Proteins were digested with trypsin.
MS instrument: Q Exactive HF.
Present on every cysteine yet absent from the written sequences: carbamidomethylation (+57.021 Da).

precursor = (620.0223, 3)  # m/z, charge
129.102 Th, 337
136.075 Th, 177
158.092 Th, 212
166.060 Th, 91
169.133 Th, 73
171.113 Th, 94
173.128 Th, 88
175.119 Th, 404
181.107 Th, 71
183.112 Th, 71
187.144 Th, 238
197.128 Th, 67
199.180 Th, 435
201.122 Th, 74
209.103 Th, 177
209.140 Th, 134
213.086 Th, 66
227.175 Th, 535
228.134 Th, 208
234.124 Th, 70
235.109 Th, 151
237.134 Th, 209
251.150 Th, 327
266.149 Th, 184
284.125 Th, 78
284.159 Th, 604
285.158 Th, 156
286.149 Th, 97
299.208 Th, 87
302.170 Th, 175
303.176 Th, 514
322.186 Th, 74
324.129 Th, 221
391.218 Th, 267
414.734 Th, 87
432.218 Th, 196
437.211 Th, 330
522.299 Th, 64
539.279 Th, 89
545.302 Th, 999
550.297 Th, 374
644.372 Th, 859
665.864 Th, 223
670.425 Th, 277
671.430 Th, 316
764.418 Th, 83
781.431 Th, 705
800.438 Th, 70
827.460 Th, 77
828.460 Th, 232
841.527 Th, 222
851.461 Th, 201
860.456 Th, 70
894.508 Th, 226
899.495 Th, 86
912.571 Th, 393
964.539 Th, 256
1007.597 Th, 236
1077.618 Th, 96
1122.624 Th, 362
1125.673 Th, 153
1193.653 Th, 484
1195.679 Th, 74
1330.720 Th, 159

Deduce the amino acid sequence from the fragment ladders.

Given a precursor m/z of 620.0223 and a charge of 3+, the neutral mass equals 1857.045 Da.

y fragments, read from the C-terminus, starting with one water and one proton (19.018):
y1 175.119: +156.101 = R
y 303.176: +128.057 = a gap that fits Q, or A + G (order open)
y 432.218: +129.042 = E
y 545.302: +113.084 = L/I
y 644.372: +99.070 = V
y 781.431: +137.059 = H
y 894.508: +113.077 = L/I
y 1007.597: +113.089 = L/I
y 1122.624: +115.027 = D
y 1193.653: +71.029 = A
y 1330.720: +137.067 = H
How far from the last y ion to MH+? 527.33 = an unassigned stretch

b series, read from the N-terminus, beginning at a proton (1.007):
b2 201.122: +200.115 = a gap that fits L/I + S, or T + V (order open)
b3 302.170: +101.048 = T
b 851.461: +549.291 = an unassigned stretch
b 964.539: +113.078 = L/I
b 1077.618: +113.079 = L/I

Given the precursor mass, the b ion at 302.170 and the y ion at 1330.720 break bonds that are 226.17 apart: perhaps L/I + L/I

These singly charged ions give only part of the sequence: (200.115 Da)T(226.17 Da)HADLLHVLE(128.057 Da)R. L is written for L/I.

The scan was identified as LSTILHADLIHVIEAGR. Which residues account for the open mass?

Gap 200.115 -> LS (200.116)
Gap 226.17 -> IL (226.168)
Gap 128.057 -> AG (128.059)
Total: 1857.047 Da calculated, 1857.045 Da from the precursor.

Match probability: 0.99
Identified fragments: 175.119 is y1 +R, 303.176 is y3 +AG, 432.218 is y4 +E, 545.302 is y5 +I, 644.372 is y6 +V, 781.431 is y7 +H, 391.218 is y7++, 894.508 is y8 +I, 1007.597 is y9 +L, 1122.624 is y10 +D, 1193.653 is y11 +A, 1330.720 is y12 +H, 665.864 is y12++, 201.122 is b2 +LS, 302.170 is b3 +T, 851.461 is b8, 964.539 is b9 +L, 1077.618 is b10 +I, 158.092 is y1-NH3, 286.149 is y3-NH3, 183.112 is b2-H2O, 284.159 is b3-H2O, 173.128 is a2, 181.107 is internal HA-CO, 199.180 is internal IL-CO, 209.103 is internal HA, 209.140 is internal HV-CO, 227.175 is internal IL, 237.134 is internal HV, 251.150 is internal LH, 322.186 is internal LHA, 324.129 is internal HAD, 437.211 is internal LHAD